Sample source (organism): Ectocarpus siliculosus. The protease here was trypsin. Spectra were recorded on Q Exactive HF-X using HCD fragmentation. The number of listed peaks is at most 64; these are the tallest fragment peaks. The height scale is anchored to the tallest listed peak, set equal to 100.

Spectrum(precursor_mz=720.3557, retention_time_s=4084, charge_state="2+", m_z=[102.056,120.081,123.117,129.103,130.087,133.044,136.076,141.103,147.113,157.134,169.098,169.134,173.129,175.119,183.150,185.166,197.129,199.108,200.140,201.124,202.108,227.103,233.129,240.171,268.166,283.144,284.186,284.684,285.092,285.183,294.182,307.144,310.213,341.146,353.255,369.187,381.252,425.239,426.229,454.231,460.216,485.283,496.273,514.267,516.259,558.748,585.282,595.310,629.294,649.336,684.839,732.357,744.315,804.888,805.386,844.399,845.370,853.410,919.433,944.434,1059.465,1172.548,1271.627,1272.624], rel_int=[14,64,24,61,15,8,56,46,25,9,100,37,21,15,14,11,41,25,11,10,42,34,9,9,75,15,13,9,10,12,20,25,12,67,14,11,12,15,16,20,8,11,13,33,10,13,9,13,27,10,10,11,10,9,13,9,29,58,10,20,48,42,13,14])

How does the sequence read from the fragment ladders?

The precursor ion (m/z 720.3557, charge 2+) has a neutral mass of 1438.697 Da.

In the y series, reading runs from the C-terminus and begins at water plus a proton (19.018):
y1 147.113: +128.095 = K
y2 294.182: +147.069 = F
y4 514.267: +220.085 = possibly G + Y
y5 629.294: +115.027 = possibly D
y6 744.315: +115.021 = D
y7 845.370: +101.055 = T
y8 944.434: +99.064 = V
y9 1059.465: +115.031 = D
y10 1172.548: +113.083 = L/I
y11 1271.627: +99.079 = V
Mass difference, last y ion to MH+: 168.08 = possibly A + P

b ions: N-terminus first, starting mass one proton (1.007):
b2 169.098: +168.091 = possibly A + P
b3 268.166: +99.068 = V
b4 381.252: +113.086 = L/I
b5 496.273: +115.021 = D

Partial sequence: (168.091 Da)VLDVTD(115.027 Da)(220.085 Da)FK. Read L as L or I.

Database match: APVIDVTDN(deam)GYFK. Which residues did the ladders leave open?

AP accounts for the 168.091 gap (calc. 168.090).
N(deam) accounts for the 115.027 gap (calc. 115.027).
GY accounts for the 220.085 gap (calc. 220.085).
Whole peptide: calculated 1438.698 Da, measured 1438.697.

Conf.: very high
Peak labels: 120.081 -> immonium F, 129.103 -> y1-H2O, 130.087 -> y1-NH3, 136.076 -> immonium Y, 141.103 -> a2, 147.113 -> y1, 169.098 -> b2, 169.134 -> internal PV-CO, 173.129 -> internal VT-CO, 197.129 -> internal PV, 201.124 -> internal VT, 240.171 -> a3, 268.166 -> b3, 294.182 -> y2, 310.213 -> internal PVI, 353.255 -> a4, 381.252 -> b4, 425.239 -> internal PVID, 496.273 -> b5, 514.267 -> y4, 629.294 -> y5, 684.839 -> y12 2+, 744.315 -> y6, 845.370 -> y7, 944.434 -> y8, 1059.465 -> y9, 1172.548 -> y10, 1271.627 -> y11, 1272.624 -> y11 iso1